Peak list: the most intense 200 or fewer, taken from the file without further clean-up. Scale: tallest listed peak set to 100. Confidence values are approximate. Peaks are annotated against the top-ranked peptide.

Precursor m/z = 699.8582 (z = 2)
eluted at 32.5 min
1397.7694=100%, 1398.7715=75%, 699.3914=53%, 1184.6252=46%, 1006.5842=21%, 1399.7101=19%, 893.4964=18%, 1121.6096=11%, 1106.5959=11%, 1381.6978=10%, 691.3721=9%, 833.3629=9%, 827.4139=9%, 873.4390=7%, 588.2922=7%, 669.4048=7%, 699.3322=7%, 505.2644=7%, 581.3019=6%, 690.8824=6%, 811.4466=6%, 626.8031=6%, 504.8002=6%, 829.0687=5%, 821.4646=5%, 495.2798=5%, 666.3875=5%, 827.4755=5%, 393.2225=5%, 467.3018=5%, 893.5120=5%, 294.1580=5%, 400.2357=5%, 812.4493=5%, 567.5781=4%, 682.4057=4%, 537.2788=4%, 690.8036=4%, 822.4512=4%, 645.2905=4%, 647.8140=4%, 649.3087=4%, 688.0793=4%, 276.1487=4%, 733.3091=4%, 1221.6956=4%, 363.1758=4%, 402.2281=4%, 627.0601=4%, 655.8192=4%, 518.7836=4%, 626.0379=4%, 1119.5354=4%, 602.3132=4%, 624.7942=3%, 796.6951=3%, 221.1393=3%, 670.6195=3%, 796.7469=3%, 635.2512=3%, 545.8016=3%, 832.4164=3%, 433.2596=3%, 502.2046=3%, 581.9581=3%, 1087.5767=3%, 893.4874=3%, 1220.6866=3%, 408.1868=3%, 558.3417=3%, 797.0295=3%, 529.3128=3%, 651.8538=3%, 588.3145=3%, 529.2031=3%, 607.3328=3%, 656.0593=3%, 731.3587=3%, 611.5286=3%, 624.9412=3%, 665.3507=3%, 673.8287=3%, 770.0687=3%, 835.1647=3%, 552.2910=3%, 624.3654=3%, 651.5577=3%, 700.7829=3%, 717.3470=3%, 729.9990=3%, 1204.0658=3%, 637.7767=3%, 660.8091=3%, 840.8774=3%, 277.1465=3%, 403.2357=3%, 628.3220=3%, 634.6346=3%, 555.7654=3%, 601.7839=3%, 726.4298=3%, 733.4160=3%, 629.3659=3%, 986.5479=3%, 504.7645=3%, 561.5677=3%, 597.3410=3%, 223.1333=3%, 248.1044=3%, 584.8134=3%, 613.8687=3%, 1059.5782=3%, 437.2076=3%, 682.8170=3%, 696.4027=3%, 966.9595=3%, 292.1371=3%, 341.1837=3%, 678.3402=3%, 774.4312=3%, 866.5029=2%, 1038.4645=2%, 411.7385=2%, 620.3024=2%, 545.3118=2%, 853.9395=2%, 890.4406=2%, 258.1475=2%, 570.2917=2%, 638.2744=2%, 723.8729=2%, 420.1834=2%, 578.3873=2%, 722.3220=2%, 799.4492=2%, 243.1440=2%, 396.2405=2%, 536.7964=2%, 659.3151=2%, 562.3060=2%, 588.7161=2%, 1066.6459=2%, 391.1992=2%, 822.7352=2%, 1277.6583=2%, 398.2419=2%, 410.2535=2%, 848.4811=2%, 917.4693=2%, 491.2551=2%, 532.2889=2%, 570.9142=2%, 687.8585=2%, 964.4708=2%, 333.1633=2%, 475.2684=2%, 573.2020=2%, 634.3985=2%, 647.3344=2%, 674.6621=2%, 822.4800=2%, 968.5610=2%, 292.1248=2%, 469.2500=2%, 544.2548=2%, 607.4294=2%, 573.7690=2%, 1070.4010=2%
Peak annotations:
1184.6252,y10
873.4390,y7
588.2922,y5
811.4466,b7
812.4493,b7 iso1
682.4057,b6
1221.6956,b11 iso1
363.1758,y3
518.7836,b9²⁺
1087.5767,y9
1220.6866,b11
292.1371,y2
Rank 1: VDPTLREPQALC(+57.02), medium

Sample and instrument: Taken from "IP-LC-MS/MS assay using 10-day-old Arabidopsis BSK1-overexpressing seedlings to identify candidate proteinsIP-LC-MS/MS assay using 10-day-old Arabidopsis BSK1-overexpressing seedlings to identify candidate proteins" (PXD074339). Organism: Arabidopsis thaliana. Digestion enzyme: trypsin. Instrument: timsTOF Pro (fragmentation by CID).